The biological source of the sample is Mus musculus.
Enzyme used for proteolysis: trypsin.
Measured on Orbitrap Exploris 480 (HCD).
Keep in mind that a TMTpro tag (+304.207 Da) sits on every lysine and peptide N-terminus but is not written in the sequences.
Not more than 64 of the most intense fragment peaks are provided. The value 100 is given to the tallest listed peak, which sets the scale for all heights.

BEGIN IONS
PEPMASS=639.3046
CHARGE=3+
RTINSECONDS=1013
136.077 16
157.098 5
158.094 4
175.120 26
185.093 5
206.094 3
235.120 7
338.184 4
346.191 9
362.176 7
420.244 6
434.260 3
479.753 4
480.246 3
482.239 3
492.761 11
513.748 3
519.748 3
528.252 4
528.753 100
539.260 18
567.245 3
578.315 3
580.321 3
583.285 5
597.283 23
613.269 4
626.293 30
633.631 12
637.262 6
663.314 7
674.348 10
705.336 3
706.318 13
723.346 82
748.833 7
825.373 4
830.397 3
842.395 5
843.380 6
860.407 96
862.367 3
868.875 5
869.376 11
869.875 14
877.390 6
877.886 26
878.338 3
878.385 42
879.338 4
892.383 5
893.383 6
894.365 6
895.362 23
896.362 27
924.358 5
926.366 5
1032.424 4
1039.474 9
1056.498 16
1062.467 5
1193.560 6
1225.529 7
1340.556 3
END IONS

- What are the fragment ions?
    175.120 y(1) +R
  338.184 y(2) +Y
  482.239 y(4) +GS
  539.260 y(5) +G
  626.293 y(6) +S
  723.346 y(7) +P
  362.176 y(7)++
  860.407 y(8) +H
  1062.467 y(10) +SD
  1225.529 y(11) +Y
  613.269 y(11)++
  1340.556 y(12) +D
  748.833 y(13)++ +R
  420.244 b(1) +D
  346.191 b(3)++ +RD
  1056.498 b(6) +YSD
  528.753 b(6)++
  1193.560 b(7) +H
  597.283 b(7)++
  158.094 y(1)-NH3
  705.336 y(7)-H2O
  706.318 y(7)-NH3
  842.395 y(8)-H2O
  843.380 y(8)-NH3
  674.348 b(3)-NH3
  1039.474 b(6)-NH3
  519.748 b(6)-H2O++
  633.631 precursor-NH3+++
  157.098 internal-PS-CO
  185.093 internal-PS
  235.120 internal-HP
  136.077 Y immonium

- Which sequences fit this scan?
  {"DRDYSDHPSGGSYR": 0.99}